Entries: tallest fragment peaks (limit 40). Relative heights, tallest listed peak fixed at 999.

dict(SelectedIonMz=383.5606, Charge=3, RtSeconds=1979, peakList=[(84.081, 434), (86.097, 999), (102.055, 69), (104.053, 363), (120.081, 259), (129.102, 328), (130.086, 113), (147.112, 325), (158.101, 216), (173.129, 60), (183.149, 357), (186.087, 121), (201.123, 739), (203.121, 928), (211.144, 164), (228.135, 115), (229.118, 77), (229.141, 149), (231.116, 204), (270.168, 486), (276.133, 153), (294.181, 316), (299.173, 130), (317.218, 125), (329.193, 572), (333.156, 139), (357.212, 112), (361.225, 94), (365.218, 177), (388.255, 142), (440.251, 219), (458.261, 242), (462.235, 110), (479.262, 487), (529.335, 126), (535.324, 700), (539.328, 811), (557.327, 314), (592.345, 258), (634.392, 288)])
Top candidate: KLDTVINAFK
Conf.: 99%
Modifications: none
Formula: C53H89N13O15
Theoretical neutral mass: 1147.6601 Da
Precursor error: -0.1 ppm
Share of listed intensity explained: 52%
Bond coverage: 7 of 9
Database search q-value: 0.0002
From protein: Oligomycin sensitivity conferral protein (PSYICH_LOCUS4849, A0A9P0CPJ2)
Species: Psylliodes chrysocephalus
Residues the ladder does not order: K1-D3
Ion assignments: immonium L/I (86.10); TV internal (201.12); y4 (479.26); immonium K-17 (84.08); y1-18 (129.10); y1 (147.11); y2 (294.18); b5 (557.33); immonium F (120.08); y5 (592.35); b4 (458.26); b4-18 (440.25); y3 (365.22); NAF internal (333.16); INA internal (299.17); a5 (529.34); NA internal (186.09); IN internal (228.14); y1-17 (130.09); b3 (357.21); y4-17 (462.24); LD internal (229.12); TV-28 internal (173.13)
Looks chimeric with: MVFAGLK, 2+, precursor 383.22. Ions: b2 (231.12); y3 (317.22); y4 (388.26); y5 (535.32); y6 (634.39)

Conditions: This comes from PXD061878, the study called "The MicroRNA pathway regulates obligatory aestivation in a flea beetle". Sample origin: Psylliodes chrysocephalus. Conditions of this sample: material: whole body, adult females (pool of 4). Proteins were digested with trypsin. Acquisition details: instrument Q Exactive, fragmentation HCD.